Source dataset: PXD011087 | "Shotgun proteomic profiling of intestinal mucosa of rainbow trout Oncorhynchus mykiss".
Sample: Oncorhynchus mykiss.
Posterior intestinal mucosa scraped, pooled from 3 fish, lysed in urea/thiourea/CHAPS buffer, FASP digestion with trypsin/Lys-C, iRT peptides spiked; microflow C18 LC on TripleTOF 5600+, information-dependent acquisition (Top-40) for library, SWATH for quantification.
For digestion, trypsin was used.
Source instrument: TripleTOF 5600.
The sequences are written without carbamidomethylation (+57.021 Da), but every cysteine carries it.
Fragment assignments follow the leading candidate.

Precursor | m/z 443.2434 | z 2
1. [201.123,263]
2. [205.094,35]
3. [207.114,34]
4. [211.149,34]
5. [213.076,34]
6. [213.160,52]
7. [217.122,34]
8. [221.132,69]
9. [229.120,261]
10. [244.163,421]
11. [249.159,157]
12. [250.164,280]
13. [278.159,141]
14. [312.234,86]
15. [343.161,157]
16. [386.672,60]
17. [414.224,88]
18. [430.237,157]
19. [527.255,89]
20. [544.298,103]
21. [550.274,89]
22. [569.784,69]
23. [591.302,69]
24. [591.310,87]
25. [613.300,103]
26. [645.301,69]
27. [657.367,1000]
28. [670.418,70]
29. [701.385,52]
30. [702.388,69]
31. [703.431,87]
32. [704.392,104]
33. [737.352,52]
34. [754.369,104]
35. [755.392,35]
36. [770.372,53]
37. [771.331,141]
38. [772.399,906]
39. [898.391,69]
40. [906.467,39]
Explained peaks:
* 244.16 = y2+
* 430.24 = y3+
* 544.30 = y4+
* 657.37 = y5+
* 772.40 = y6+
* 229.12 = b2+
* 527.26 = y4-NH3+
* 201.12 = a2+
* 343.16 = int DIN
Leading candidate: LDINWPK (prob. 0.98)
Formula: C42H64N10O11 | Monoisotopic mass: 884.4756 Da | Mass error: -3.8 ppm | Share of listed intensity explained: 58% | Bond coverage: 5 of 6 | From protein: NHL repeat-containing protein 3 (GSONMT00076323001, A0A060WQL6) | Residues: 52-58 | Protein's organism: Oncorhynchus mykiss | Order taken from the database: P6-K7